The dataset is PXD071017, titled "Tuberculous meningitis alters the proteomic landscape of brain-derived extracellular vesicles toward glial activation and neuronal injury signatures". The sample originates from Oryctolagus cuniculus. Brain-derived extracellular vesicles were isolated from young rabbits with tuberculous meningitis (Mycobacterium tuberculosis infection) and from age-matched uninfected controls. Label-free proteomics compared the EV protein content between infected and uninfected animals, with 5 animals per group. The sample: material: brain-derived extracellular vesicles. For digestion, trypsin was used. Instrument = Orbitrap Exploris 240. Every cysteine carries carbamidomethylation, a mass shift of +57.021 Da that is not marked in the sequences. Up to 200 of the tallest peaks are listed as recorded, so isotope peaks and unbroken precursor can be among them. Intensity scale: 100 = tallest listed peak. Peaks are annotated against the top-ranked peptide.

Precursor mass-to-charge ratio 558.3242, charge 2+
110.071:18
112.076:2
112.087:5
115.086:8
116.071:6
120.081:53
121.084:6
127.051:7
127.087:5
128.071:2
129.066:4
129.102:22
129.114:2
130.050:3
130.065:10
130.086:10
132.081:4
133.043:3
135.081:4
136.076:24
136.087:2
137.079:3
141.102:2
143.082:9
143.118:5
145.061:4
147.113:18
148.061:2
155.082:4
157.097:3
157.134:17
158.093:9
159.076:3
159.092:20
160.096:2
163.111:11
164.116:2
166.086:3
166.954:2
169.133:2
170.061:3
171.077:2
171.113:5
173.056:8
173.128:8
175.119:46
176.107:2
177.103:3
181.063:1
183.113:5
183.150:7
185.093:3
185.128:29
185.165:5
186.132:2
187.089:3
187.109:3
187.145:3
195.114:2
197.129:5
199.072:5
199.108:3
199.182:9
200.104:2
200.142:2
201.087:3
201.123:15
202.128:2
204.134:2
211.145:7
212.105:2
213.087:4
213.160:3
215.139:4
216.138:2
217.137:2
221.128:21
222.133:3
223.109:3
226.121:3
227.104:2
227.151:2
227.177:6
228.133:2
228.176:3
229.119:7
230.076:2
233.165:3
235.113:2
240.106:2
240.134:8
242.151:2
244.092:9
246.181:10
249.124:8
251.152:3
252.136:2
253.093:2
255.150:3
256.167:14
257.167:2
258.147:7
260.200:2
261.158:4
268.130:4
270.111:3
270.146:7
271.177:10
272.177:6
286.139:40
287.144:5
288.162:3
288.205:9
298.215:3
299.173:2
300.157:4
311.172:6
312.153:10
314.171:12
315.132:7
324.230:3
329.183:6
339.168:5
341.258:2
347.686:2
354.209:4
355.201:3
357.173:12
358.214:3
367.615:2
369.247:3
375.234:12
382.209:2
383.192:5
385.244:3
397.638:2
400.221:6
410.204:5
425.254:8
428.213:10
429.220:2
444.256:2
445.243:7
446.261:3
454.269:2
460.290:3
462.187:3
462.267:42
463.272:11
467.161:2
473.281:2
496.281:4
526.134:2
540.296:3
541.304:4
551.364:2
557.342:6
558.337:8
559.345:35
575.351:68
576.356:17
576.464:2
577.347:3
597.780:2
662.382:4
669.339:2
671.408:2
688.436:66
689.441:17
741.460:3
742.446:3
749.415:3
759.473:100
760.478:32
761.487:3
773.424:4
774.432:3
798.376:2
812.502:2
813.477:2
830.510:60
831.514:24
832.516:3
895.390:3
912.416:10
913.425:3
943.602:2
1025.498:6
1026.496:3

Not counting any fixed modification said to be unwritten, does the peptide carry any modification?
Negative.

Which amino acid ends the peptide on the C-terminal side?
Arginine (R)

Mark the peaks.
175.12: y1 +R | 288.21: y2 +L | 375.23: y3 +S | 462.27: y4 +S | 575.35: y5 +L | 688.44: y6 +L | 759.47: y7 +A | 830.51: y8 +A | 943.60: y9 +L | 173.06: b2 +GD | 286.14: b3 +L | 357.17: b4 +A | 428.21: b5 +A | 158.09: y1-NH3 | 271.18: y2-NH3 | 444.26: y4-H2O | 445.24: y4-NH3 | 671.41: y6-NH3 | 741.46: y7-H2O | 742.45: y7-NH3 | 812.50: y8-H2O | 813.48: y8-NH3 | 268.13: b3-H2O | 339.17: b4-H2O | 410.20: b5-H2O | 145.06: a2 | 258.15: a3 | 329.18: a4 | 400.22: a5 | 115.09: int. AA-CO | 143.08: int. AA | 157.13: int. LA-CO | 173.13: int. LS-CO | 183.11: int. LS-H2O | 185.13: int. LA | 199.18: int. LL-CO | 201.12: int. LS | 227.18: int. LL | 229.12: int. DL | 256.17: int. LAA | 298.22: int. ALL | 300.16: int. DLA | 369.25: int. LAAL | 385.24: int. ALLS | 112.09: imm R-NH3 | 129.11: imm R | 186.13: int. LA isotope | 202.13: int. LS isotope | 287.14: b3 isotope | 429.22: b5 isotope | 463.27: y4 isotope | 576.36: y5 isotope | 689.44: y6 isotope | 760.48: y7 isotope | 761.49: y7 2nd isotope | 831.51: y8 isotope | 832.52: y8 2nd isotope

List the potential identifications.
GDLAALLSSLR 99%

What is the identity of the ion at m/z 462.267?
You are looking at y4 at m/z 462.267, which corresponds to the last 4 residues (SSLR), charge 1+.